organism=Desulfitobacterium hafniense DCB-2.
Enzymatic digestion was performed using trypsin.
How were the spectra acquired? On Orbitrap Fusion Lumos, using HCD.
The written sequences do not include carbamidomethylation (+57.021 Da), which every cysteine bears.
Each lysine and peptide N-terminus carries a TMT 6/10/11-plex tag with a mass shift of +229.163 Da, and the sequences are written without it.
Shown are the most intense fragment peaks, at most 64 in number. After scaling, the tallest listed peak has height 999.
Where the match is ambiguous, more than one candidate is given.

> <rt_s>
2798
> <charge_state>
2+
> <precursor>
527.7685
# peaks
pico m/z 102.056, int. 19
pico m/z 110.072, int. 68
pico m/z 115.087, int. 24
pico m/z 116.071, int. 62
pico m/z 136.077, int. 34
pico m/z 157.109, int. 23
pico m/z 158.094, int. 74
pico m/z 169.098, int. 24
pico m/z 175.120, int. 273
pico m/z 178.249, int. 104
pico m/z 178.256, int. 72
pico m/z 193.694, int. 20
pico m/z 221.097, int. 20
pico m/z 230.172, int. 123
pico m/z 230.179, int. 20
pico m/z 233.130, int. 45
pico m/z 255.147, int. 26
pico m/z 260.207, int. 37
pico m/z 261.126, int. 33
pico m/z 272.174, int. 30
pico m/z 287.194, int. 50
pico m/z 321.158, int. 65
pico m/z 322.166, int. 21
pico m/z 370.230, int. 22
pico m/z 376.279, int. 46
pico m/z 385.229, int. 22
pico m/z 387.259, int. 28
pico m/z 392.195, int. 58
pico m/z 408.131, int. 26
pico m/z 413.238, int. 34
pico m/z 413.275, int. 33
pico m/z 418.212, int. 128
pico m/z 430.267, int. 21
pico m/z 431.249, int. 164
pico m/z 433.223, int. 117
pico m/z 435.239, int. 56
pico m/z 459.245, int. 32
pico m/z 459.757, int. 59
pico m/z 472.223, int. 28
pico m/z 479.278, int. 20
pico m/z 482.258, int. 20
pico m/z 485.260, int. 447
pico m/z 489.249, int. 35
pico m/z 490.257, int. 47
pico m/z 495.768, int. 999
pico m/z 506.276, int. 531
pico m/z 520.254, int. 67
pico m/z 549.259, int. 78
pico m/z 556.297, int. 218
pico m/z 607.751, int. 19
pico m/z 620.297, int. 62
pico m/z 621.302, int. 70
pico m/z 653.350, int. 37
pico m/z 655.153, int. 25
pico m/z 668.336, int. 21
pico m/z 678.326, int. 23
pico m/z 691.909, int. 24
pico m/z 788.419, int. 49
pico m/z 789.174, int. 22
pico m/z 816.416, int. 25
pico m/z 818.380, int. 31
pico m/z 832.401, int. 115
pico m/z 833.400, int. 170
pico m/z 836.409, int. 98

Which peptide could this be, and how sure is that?
  GM(+15.99)DAPYR 98%

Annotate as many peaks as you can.
136.077  Y immonium
157.109  y1-18
158.094  y1-17
175.120  y1
230.172  cleaved tag
287.194  b1
321.158  y2-17
370.230  b2-64
418.212  y3-17
435.239  y3
485.260  b3-64
489.249  y4-17
495.768  p-64^2+
506.276  y4
549.259  b3
556.297  b4-64
620.297  b4
621.302  y5
653.350  b5-64
816.416  b6-64

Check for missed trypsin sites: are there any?
None were missed.